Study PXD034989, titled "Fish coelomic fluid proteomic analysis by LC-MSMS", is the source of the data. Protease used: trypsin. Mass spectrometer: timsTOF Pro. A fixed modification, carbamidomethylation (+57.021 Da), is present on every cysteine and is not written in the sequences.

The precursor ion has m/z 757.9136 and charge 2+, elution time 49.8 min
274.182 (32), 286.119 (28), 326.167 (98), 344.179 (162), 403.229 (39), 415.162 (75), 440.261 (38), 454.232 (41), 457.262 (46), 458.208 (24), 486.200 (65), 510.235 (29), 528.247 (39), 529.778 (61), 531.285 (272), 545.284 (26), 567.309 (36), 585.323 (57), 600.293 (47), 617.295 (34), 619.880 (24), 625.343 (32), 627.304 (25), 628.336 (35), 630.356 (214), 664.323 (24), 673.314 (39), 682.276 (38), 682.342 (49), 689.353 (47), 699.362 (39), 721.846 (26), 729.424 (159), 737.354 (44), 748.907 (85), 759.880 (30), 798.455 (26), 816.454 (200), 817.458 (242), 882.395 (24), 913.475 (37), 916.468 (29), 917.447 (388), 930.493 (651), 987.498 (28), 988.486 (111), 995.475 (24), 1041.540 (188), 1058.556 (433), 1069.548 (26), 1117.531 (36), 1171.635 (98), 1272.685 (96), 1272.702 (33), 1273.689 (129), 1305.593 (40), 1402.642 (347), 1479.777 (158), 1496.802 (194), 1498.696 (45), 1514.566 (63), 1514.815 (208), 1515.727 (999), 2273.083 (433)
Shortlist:
* IETLQNSVVQEVR	very high
Modified residues: none; Monoisotopic mass: 1513.8100 Da; Error: +1.7 ppm; Share of listed intensity explained: 46%; Residues whose order the peaks leave open: I1-E2, V12-R13
Interpreted peaks:
274.182 32 y2
286.119 28 ?
326.167 98 b3-H2O
344.179 162 b3
403.229 39 y3
415.162 75 ?
440.261 38 ?
454.232 41 ?
457.262 46 b4
458.208 24 ?
486.200 65 ?
510.235 29 ?
528.247 39 ?
529.778 61 y9^2
531.285 272 y4
545.284 26 ?
567.309 36 b5-H2O
585.323 57 b5
600.293 47 ?
617.295 34 ?
619.880 24 ?
625.343 32 ?
627.304 25 ?
628.336 35 y11-NH3^2
630.356 214 y5
664.323 24 ?
673.314 39 ?
682.276 38 ?
682.342 49 b6-NH3
689.353 47 ?
699.362 39 b6
721.846 26 ?
729.424 159 y6
737.354 44 ?
748.907 85 precursor-H2O^2
759.880 30 ?
798.455 26 ?
816.454 200 y7
817.458 242 ?
882.395 24 ?
913.475 37 y8-NH3
916.468 29 ?
917.447 388 ?
930.493 651 y8
987.498 28 ?
988.486 111 ?
995.475 24 ?
1041.540 188 y9-NH3
1058.556 433 y9
1069.548 26 ?
1117.531 36 ?
1171.635 98 y10
1272.685 96 y11
1272.702 33 ?
1273.689 129 y11 iso1
1305.593 40 ?
1402.642 347 ?
1479.777 158 ?
1496.802 194 ?
1498.696 45 ?
1514.566 63 ?
1514.815 208 precursor
1515.727 999 ?
2273.083 433 ?